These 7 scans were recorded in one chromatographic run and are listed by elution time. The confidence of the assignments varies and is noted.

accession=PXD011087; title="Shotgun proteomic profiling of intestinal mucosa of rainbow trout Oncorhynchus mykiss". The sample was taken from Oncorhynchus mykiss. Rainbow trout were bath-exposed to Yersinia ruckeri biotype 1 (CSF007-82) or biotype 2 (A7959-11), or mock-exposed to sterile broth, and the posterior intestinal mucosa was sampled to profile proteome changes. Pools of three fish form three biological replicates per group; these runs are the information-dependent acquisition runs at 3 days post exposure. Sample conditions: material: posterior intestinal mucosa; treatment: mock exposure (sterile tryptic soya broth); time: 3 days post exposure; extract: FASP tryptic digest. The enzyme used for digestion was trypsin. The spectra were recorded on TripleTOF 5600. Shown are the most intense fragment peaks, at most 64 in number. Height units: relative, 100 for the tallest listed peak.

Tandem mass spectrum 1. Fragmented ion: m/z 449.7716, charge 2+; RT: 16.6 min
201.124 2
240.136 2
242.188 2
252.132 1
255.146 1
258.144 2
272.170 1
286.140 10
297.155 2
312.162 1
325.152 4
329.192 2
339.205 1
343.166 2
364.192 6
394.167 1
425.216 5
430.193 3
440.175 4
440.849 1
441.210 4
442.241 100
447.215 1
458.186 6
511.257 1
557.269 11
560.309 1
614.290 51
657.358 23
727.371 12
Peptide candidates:
1. LKPLQGDK [medium, 65%]
Annotated peaks: b2 (242.188), y4-NH3 (430.193), y4 (447.215), y5 (560.309), y6 (657.358)

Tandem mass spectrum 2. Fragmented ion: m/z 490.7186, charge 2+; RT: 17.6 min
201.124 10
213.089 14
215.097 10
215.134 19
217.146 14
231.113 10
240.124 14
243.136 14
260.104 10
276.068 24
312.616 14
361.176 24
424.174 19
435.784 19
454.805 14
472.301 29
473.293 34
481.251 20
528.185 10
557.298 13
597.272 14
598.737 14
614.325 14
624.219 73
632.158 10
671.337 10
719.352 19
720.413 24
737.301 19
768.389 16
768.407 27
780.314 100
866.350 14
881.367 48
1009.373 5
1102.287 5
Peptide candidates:
1. VTGVC[Carbamidomethyl]EC[Carbamidomethyl]R [low, 50%]
Annotated peaks: b2 (201.124), y4^2+ (312.616), y4 (624.219), y6 (780.314), y7 (881.367)

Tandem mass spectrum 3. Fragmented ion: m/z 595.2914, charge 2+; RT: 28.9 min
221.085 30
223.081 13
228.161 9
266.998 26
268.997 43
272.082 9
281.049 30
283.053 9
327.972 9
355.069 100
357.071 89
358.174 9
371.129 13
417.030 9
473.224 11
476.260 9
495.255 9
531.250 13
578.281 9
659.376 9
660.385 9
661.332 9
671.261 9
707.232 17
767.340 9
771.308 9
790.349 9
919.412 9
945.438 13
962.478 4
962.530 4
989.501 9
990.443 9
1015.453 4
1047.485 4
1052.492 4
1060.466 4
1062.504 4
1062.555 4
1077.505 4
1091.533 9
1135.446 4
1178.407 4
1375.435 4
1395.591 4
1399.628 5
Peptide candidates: no confident match

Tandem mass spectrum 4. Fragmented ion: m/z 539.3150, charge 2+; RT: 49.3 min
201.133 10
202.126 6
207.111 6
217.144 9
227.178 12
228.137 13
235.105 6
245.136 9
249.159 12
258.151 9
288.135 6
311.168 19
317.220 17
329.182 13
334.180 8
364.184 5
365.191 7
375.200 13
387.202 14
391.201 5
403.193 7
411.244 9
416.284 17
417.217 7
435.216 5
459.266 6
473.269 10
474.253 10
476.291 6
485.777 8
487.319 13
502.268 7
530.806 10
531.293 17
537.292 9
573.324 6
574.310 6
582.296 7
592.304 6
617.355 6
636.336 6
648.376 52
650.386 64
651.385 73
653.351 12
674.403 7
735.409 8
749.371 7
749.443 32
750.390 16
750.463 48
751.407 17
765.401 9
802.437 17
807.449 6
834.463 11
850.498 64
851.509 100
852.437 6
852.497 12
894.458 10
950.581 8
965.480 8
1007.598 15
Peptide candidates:
1. AGVTVYAVGIK [fairly high, 90%]
Annotated peaks: b3 (228.137), b4-H2O (311.168), y3 (317.220), b4 (329.182), int TVY (364.184), y4 (416.284), y5 (487.319), precursor-NH3^2+ (530.806), y6 (650.386), y7 (749.443), y8 (850.498)

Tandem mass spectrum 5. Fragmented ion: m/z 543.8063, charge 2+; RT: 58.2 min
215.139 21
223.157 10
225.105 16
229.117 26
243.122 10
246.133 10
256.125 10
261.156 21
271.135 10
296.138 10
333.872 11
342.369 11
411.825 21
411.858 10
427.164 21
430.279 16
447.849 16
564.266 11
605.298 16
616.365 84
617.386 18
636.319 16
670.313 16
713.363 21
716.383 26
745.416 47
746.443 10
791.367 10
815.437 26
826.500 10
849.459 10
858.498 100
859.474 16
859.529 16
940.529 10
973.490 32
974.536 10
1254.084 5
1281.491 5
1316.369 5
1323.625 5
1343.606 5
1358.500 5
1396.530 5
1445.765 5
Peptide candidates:
1. LDLELELNK [fairly high, 85%]
Annotated peaks: b2 (229.117), y2 (261.156), y5 (616.365), b6 (713.363), y6 (745.416), y7 (858.498)

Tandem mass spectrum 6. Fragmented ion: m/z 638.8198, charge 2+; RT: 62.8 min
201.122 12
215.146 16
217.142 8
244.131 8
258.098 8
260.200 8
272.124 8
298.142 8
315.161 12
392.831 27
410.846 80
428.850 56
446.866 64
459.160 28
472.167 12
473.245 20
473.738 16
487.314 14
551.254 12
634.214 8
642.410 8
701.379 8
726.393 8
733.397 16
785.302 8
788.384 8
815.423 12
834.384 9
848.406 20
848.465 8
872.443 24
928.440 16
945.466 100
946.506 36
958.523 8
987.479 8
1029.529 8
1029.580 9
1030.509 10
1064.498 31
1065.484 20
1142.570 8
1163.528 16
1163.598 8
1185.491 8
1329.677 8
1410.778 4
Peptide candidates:
1. ISMPDMDINLK [fairly high, 95%]
Annotated peaks: b2 (201.122), y2 (260.200), y8^2+ (473.245), y4 (487.314), y6 (733.397), y7 (848.406), y8-NH3 (928.440), y8 (945.466), y10 (1163.528)

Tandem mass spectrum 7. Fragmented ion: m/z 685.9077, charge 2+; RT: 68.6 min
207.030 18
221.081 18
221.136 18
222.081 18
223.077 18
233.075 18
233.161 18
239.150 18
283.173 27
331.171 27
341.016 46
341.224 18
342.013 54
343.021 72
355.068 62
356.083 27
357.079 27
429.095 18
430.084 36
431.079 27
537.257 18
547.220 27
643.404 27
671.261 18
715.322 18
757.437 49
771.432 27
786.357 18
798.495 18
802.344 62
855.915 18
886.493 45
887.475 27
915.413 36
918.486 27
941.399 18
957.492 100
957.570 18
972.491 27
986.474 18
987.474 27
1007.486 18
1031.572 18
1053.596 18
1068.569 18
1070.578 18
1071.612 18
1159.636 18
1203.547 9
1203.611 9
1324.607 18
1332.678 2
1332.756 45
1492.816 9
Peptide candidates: none found